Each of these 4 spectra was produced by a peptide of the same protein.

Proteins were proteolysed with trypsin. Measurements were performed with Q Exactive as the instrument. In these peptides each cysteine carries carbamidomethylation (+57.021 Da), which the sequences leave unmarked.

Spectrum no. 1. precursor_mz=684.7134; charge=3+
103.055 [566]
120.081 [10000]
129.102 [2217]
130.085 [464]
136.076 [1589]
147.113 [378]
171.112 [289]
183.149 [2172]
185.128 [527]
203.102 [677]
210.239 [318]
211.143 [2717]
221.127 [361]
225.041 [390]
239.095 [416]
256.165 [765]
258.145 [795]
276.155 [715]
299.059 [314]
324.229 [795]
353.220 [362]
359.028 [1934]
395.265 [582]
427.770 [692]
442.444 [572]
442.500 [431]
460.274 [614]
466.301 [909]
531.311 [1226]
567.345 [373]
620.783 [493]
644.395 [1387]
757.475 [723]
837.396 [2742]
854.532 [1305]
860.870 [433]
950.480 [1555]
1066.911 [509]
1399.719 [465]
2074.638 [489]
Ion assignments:
mz,ion
147.11,y1+
276.16,y2+
460.27,y4+
531.31,y5+
644.40,y6+
757.48,y7+
854.53,y8+
427.77,y8++
837.40,b7+
950.48,b8+
129.10,y1-H2O+
130.09,y1-NH3+
258.15,y2-H2O+
183.15,int(PL-CO)
185.13,int(IA)
211.14,int(PL)
256.17,int(IAA)
324.23,int(PLI)
395.27,int(PLIA)
466.30,int(PLIAA)
120.08,immonium F
136.08,immonium Y
Best hit: KSVYETEIFTPLIAAIEK
How sure: 0.99

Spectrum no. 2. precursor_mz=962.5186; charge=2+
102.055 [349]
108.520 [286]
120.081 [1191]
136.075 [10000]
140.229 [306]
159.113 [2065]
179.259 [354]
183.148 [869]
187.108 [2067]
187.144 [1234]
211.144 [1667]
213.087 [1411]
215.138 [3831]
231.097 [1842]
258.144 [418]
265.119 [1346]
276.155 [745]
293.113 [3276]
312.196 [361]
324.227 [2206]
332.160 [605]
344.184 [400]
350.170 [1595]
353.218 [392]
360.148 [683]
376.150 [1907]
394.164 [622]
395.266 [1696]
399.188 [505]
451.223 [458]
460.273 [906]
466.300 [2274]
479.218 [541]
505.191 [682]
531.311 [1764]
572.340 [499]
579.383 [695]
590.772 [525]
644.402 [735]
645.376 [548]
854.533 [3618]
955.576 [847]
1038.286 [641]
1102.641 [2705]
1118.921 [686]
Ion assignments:
mz,ion
276.16,y2+
460.27,y4+
531.31,y5+
644.40,y6+
854.53,y8+
955.58,y9+
1102.64,y10+
187.11,b2+
350.17,b3+
479.22,b4+
258.14,y2-H2O+
332.16,b3-H2O+
159.11,a2+
183.15,int(PL-CO)
211.14,int(PL)
213.09,int(ET-H2O)
231.10,int(ET)
265.12,int(YE-CO)
293.11,int(YE)
324.23,int(PLI)
395.27,int(PLIA)
466.30,int(PLIAA)
579.38,int(PLIAAI)
102.06,immonium E
120.08,immonium F
136.08,immonium Y
Best hit: SVYETEIFTPLIAAIEK
How sure: 0.99

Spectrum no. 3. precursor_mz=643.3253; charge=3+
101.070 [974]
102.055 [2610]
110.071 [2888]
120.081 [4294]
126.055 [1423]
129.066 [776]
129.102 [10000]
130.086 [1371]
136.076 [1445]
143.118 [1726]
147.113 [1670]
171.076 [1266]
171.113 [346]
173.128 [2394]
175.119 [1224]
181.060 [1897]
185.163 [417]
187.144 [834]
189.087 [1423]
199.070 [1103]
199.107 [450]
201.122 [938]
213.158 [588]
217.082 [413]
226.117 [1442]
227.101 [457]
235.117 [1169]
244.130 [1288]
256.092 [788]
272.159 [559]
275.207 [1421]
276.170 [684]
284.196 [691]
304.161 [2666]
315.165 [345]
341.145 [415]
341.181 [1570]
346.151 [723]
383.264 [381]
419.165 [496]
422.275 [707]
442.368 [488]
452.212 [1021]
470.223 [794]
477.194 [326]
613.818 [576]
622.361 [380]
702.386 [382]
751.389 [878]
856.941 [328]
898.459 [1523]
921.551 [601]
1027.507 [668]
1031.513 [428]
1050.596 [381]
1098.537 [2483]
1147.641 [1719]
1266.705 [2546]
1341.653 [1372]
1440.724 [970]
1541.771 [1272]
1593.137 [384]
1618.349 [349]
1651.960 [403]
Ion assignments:
mz,ion
147.11,y1+
275.21,y2+
422.28,y3+
622.36,y5+
751.39,y6+
898.46,y7+
1027.51,y8+
1098.54,y9+
613.82,y10++
1341.65,y11+
1440.72,y12+
1541.77,y13+
217.08,b2+
129.10,y1-H2O+
130.09,y1-NH3+
199.07,b2-H2O+
256.09,b3-H2O+
470.22,b5-H2O+
102.06,a1+
189.09,a2+
272.16,int(GLT)
315.17,int(DKA)
477.19,int(AEFE)
120.08,immonium F
Best hit: ESGLTVDKAEFEEAFKK
How sure: 0.99

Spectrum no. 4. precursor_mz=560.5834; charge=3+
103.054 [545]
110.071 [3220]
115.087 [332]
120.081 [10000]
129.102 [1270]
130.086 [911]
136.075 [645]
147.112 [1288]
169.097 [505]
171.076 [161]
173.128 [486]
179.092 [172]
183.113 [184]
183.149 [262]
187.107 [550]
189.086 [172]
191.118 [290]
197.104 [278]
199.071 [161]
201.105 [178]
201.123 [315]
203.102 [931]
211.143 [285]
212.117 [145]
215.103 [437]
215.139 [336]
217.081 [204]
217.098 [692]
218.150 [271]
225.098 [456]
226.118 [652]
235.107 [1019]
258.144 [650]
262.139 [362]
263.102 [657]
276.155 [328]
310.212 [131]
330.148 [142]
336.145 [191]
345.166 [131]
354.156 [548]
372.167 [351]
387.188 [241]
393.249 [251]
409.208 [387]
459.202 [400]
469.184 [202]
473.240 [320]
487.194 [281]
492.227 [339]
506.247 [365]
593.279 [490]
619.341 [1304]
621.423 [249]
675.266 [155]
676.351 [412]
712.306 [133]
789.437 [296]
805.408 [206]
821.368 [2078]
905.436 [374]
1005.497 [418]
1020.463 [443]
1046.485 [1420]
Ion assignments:
mz,ion
147.11,y1+
276.16,y2+
203.10,y3++
492.23,y4+
593.28,y5+
821.37,y7+
1046.49,y9+
263.10,b2+
129.10,y1-H2O+
130.09,y1-NH3+
258.14,y2-H2O+
387.19,y3-H2O+
235.11,a2+
171.08,int(TS-H2O)
189.09,int(TS)
197.10,int(SH-CO)
199.07,int(SE-H2O)
217.08,int(SE)
225.10,int(SH)
226.12,int(PQ)
330.15,int(PMT)
354.16,int(FSH-H2O)
372.17,int(FSH)
487.19,int(DFSH)
675.27,int(PMTSEE)
110.07,immonium H
120.08,immonium F
Best hit: FDFSHPQPMTSEEK
How sure: 0.99
Probable second peptide in the scan: VDGNDPLFDK (2+), giving b2+ 215.10, y2+ 262.14, y3+ 409.21, y5+ 619.34, y8+ 905.44, y9+ 1020.46

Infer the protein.
Alanine--tRNA ligase (alaS, A0AA87NP49, Treponema medium).

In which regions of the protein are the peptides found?
KSVYETEIFTPLIAAIEK (247-264), SVYETEIFTPLIAAIEK (248-264), ESGLTVDKAEFEEAFKK (419-435), FDFSHPQPMTSEEK (495-508).

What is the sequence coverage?
49 of 600 residues; coverage 8%.